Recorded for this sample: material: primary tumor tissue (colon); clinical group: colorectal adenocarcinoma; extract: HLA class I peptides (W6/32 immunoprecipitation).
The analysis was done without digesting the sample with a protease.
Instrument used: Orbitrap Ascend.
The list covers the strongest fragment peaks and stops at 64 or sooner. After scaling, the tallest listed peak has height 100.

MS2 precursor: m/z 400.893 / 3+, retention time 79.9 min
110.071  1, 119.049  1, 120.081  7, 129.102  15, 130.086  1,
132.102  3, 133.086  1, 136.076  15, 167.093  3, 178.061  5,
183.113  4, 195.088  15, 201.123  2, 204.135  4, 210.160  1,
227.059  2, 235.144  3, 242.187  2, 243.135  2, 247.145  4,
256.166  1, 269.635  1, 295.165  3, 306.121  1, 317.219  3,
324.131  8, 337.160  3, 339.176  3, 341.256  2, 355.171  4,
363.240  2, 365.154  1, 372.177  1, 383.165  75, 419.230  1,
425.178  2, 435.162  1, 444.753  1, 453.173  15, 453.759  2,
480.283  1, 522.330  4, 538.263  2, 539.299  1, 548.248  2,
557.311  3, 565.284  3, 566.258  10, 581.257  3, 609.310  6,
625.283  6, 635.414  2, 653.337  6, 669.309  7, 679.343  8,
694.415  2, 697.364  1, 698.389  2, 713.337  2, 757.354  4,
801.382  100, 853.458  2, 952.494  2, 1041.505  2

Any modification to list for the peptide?
No, there is none to report.

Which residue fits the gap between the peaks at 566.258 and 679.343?
Observed difference: 113.085. Matching residue: leucine or isoleucine (L/I). Residue mass: 113.084.

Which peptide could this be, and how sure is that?
#1 GHEEIIKVYL (confidence 0.99)

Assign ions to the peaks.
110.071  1 immonium H, 119.049  1 ?, 120.081  7 ?, 129.102  15 ?, 130.086  1 ?,
132.102  3 y1, 133.086  1 ?, 136.076  15 immonium Y, 167.093  3 a2, 178.061  5 ?,
183.113  4 ?, 195.088  15 b2, 201.123  2 ?, 204.135  4 ?, 210.160  1 ?,
227.059  2 ?, 235.144  3 ?, 242.187  2 ?, 243.135  2 ?, 247.145  4 ?,
256.166  1 ?, 269.635  1 ?, 295.165  3 y2, 306.121  1 b3-H2O, 317.219  3 ?,
324.131  8 b3, 337.160  3 ?, 339.176  3 ?, 341.256  2 IKV internal, 355.171  4 ?,
363.240  2 ?, 365.154  1 ?, 372.177  1 EEI internal, 383.165  75 ?, 419.230  1 ?,
425.178  2 a4, 435.162  1 b4-H2O, 444.753  1 b8-H2O 2+, 453.173  15 b4, 453.759  2 b8 2+,
480.283  1 ?, 522.330  4 y4, 538.263  2 a5, 539.299  1 ?, 548.248  2 b5-H2O,
557.311  3 ?, 565.284  3 ?, 566.258  10 b5, 581.257  3 ?, 609.310  6 ?,
625.283  6 ?, 635.414  2 y5, 653.337  6 ?, 669.309  7 ?, 679.343  8 b6,
694.415  2 ?, 697.364  1 ?, 698.389  2 ?, 713.337  2 ?, 757.354  4 ?,
801.382  100 ?, 853.458  2 ?, 952.494  2 ?, 1041.505  2 ?

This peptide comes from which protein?
Tuftelin (TUFT1, Q9NNX1), residues 73 to 82.

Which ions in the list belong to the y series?
y1, y2, y4 and y5.

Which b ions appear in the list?
b2, b3, b4, b5, b6 and b8.